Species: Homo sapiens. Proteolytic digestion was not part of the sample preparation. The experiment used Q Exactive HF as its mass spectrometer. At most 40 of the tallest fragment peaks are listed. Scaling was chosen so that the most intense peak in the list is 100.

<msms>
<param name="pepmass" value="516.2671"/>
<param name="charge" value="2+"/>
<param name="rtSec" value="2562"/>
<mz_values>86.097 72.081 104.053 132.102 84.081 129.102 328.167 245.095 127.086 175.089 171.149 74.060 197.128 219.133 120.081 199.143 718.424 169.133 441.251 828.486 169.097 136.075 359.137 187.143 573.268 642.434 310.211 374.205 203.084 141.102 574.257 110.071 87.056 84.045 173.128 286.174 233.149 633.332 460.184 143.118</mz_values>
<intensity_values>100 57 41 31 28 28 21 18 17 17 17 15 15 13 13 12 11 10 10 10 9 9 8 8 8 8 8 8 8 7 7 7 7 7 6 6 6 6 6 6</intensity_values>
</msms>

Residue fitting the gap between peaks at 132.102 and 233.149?
The two peaks differ by 101.047; this matches threonine (T), residue mass 101.048.

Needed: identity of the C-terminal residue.
L/I = leucine or isoleucine.

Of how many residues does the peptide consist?
Peptide length = 9 residues.

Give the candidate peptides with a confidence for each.
MPVIPM(+15.99)NTI
Conf.: 95%

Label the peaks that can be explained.
immonium L/I 86.10, immonium V 72.08, immonium M 104.05, y1+ 132.10, b3+ 328.17, int. PM(+15.99) 245.10, immonium T 74.06, int. PV 197.13, int. PV-CO 169.13, b4+ 441.25, int. PM(+15.99)N 359.14, y5-H2O+ 573.27, int. PVI 310.21, y5-NH3+ 574.26, immonium N 87.06, y2+ 233.15, int. PM(+15.99)NT 460.18

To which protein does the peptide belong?
UDP-N-acetylglucosamine--peptide N-acetylglucosaminyltransferase 110 kDa subunit (OGT, O15294), residues 774 to 782.

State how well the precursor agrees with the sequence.
Theoretical m/z = 516.2668, thus error = +0.5 ppm.